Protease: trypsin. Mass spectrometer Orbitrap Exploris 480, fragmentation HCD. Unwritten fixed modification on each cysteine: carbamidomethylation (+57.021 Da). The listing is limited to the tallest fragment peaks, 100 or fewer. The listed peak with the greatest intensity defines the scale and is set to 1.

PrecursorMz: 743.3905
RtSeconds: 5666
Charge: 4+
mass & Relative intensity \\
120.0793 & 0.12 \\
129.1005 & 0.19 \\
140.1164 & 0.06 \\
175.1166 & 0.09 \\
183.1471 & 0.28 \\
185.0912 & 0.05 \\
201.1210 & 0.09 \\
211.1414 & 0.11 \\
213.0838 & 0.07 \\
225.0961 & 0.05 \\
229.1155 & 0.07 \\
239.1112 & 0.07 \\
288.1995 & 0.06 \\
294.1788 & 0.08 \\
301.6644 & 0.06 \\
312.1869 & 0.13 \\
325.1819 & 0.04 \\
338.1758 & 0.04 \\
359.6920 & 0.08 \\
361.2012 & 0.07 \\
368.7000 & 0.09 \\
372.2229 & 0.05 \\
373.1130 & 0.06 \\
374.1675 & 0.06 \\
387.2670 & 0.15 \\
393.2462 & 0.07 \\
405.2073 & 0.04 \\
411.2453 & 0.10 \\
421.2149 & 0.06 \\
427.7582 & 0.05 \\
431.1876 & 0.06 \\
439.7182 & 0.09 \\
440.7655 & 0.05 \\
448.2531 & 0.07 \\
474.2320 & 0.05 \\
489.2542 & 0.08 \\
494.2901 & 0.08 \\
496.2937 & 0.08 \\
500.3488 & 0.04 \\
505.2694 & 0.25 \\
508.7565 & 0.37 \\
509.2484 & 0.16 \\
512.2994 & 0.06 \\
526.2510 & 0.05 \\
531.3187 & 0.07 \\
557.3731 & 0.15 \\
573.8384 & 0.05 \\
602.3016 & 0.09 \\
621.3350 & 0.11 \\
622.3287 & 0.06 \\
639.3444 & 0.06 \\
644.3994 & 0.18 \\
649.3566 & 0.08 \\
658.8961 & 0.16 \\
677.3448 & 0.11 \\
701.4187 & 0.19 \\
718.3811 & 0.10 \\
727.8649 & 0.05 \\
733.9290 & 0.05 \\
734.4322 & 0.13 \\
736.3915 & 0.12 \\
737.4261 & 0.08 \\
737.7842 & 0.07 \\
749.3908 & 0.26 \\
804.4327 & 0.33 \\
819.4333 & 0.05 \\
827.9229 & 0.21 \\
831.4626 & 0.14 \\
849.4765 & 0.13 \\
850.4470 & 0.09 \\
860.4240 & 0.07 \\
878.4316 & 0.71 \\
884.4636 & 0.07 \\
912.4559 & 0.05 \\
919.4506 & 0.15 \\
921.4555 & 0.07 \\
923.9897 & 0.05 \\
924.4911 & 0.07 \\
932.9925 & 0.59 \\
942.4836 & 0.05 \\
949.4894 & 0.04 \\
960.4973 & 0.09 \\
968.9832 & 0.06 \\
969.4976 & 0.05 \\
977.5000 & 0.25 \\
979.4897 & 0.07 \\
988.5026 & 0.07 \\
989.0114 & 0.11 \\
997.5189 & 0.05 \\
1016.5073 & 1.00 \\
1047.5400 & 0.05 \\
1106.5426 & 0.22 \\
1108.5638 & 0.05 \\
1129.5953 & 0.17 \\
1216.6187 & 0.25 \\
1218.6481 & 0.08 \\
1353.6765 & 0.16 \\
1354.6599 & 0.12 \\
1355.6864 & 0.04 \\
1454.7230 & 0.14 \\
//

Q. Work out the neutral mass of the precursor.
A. From (m/z − 1.00728) × 4 we get 2969.533 Da.

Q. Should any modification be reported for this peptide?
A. Nope.

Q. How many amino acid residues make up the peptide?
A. It contains 27 residues.

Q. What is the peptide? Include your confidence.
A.
1. KFTAGPFEVEPITVTHSIPDCSGIVLR, probability 99%

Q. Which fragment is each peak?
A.
175.1166: y_1
288.1995: y_2
387.2670: y_3
500.3488: y_4
557.3731: y_5
644.3994: y_6
804.4327: y_7
919.4506: y_8
1016.5073: y_9
508.7565: y_9++
1129.5953: y_10
1216.6187: y_11
1353.6765: y_12
677.3448: y_12++
1454.7230: y_13
727.8649: y_13++
827.9229: y_15++
884.4636: y_16++
932.9925: y_17++
622.3287: y_17+++
997.5189: y_18++
448.2531: b_4
505.2694: b_5
301.6644: b_6++
749.3908: b_7
878.4316: b_8
439.7182: b_8++
977.5000: b_9
489.2542: b_9++
1106.5426: b_10
602.3016: b_11++
921.4555: b_17++
923.9897: y_17-H2O++
988.5026: y_18-H2O++
860.4240: b_8-H2O
912.4559: b_17-H2O++
969.4976: b_18-NH3++
183.1471: PI-CO internal
185.0912: PD-CO internal
201.1210: TV internal
211.1414: PI internal
213.0838: PD internal
225.0961: HS internal
229.1155: EV internal
239.1112: TH internal
294.1788: PIT-H2O internal
312.1869: PIT internal
338.1758: VTH internal
373.1130: PDC internal
374.1675: PFE internal
431.1876: GPFE internal
512.2994: PITVT internal
649.3566: PITVTH internal
120.0793: imm F
924.4911: y_17-H2O++ isotope
989.0114: y_18-H2O++ isotope

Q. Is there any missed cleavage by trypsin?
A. 1, C-terminal to K1.